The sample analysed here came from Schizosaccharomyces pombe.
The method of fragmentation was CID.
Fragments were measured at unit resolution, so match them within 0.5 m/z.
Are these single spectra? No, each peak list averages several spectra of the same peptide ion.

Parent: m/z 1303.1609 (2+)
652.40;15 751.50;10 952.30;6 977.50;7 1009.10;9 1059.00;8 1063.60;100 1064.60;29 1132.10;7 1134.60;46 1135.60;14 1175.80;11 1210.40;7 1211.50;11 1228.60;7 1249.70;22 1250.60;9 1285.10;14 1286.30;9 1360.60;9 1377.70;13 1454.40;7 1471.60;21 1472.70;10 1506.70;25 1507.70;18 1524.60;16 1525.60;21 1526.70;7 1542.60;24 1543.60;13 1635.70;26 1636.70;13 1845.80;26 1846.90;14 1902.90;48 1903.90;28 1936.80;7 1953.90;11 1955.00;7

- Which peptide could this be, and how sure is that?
  ALASFVNGPIEEQDAPSQVFSAISK
ID confidence: 99%

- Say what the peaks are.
  y6 at 652.40, y7 at 751.50, y10 at 1063.60, y11 at 1134.60, y12 at 1249.70, y13 at 1377.70, y14 at 1506.70, y15 at 1635.70, y17 at 1845.80, y18 at 1902.90, y19^2+ at 1009.10, y20^2+ at 1059.00, y21^2+ at 1132.10, y22^2+ at 1175.80, b12 at 1228.60, b14 at 1471.60, b15 at 1542.60, b19 at 1953.90, y13-NH3 at 1360.60, b12-H2O at 1210.40, b14-NH3 at 1454.40, b15-H2O at 1524.60, b15-NH3 at 1525.60, b19-NH3 at 1936.80, b12-NH3 or y23^2+ at 1211.50, y10 isotope at 1064.60, y11 isotope at 1135.60, y12 isotope at 1250.60, b14 isotope at 1472.70, y14 isotope at 1507.70, b15-NH3 isotope at 1526.70, b15 isotope at 1543.60, y15 isotope at 1636.70, y17 isotope at 1846.90, y18 isotope at 1903.90, b19 isotope at 1955.00

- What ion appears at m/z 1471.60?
  The identity of the m/z 1471.60 peak is b14: the first 14 residues (ALASFVNGPIEEQD), charge 1+.

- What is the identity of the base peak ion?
  It is y10 at m/z 1063.60: the last 10 residues (PSQVFSAISK), charge 1+.